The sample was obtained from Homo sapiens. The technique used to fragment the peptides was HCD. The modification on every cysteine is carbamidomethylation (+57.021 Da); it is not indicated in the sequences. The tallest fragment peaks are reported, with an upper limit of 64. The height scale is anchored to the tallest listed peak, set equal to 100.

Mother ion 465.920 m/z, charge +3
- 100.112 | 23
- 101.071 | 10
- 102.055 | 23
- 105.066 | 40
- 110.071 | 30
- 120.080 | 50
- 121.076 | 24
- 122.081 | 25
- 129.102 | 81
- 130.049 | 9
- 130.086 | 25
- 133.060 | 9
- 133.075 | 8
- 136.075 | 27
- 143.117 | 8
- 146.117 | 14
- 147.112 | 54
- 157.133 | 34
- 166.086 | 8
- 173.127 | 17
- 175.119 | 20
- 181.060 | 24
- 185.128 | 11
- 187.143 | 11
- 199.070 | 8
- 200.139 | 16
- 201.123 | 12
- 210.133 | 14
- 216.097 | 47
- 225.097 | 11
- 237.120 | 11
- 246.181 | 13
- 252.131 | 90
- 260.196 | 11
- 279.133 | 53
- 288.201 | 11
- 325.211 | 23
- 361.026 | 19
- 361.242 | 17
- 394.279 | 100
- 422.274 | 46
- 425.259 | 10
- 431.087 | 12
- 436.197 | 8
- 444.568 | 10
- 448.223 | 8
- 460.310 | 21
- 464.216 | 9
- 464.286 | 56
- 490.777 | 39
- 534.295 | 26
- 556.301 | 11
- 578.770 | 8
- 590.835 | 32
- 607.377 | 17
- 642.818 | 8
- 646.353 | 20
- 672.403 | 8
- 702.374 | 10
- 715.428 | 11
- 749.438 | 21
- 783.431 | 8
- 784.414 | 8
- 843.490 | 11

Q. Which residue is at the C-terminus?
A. K, that is, lysine.

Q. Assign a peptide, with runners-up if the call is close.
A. {"SQLSHQDLQLVK": "90%"}

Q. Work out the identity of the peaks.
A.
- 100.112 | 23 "unassigned"
- 101.071 | 10 "imm Q"
- 102.055 | 23 "unassigned"
- 105.066 | 40 "unassigned"
- 110.071 | 30 "imm H"
- 120.080 | 50 "unassigned"
- 121.076 | 24 "unassigned"
- 122.081 | 25 "unassigned"
- 129.102 | 81 "y1-H2O"
- 130.049 | 9 "unassigned"
- 130.086 | 25 "y1-NH3"
- 133.060 | 9 "unassigned"
- 133.075 | 8 "unassigned"
- 136.075 | 27 "unassigned"
- 143.117 | 8 "unassigned"
- 146.117 | 14 "unassigned"
- 147.112 | 54 "y1"
- 157.133 | 34 "unassigned"
- 166.086 | 8 "unassigned"
- 173.127 | 17 "unassigned"
- 175.119 | 20 "unassigned"
- 181.060 | 24 "unassigned"
- 185.128 | 11 "unassigned"
- 187.143 | 11 "unassigned"
- 199.070 | 8 "b2-NH3"
- 200.139 | 16 "unassigned"
- 201.123 | 12 "unassigned"
- 210.133 | 14 "unassigned"
- 216.097 | 47 "b2"
- 225.097 | 11 "unassigned"
- 237.120 | 11 "unassigned"
- 246.181 | 13 "y2"
- 252.131 | 90 "unassigned"
- 260.196 | 11 "unassigned"
- 279.133 | 53 "unassigned"
- 288.201 | 11 "unassigned"
- 325.211 | 23 "unassigned"
- 361.026 | 19 "unassigned"
- 361.242 | 17 "unassigned"
- 394.279 | 100 "unassigned"
- 422.274 | 46 "unassigned"
- 425.259 | 10 "unassigned"
- 431.087 | 12 "unassigned"
- 436.197 | 8 "unassigned"
- 444.568 | 10 "unassigned"
- 448.223 | 8 "unassigned"
- 460.310 | 21 "unassigned"
- 464.216 | 9 "unassigned"
- 464.286 | 56 "unassigned"
- 490.777 | 39 "y8++"
- 534.295 | 26 "y9++"
- 556.301 | 11 "unassigned"
- 578.770 | 8 "unassigned"
- 590.835 | 32 "y10++"
- 607.377 | 17 "unassigned"
- 642.818 | 8 "unassigned"
- 646.353 | 20 "y11-NH3++"
- 672.403 | 8 "unassigned"
- 702.374 | 10 "unassigned"
- 715.428 | 11 "y6"
- 749.438 | 21 "unassigned"
- 783.431 | 8 "unassigned"
- 784.414 | 8 "unassigned"
- 843.490 | 11 "y7"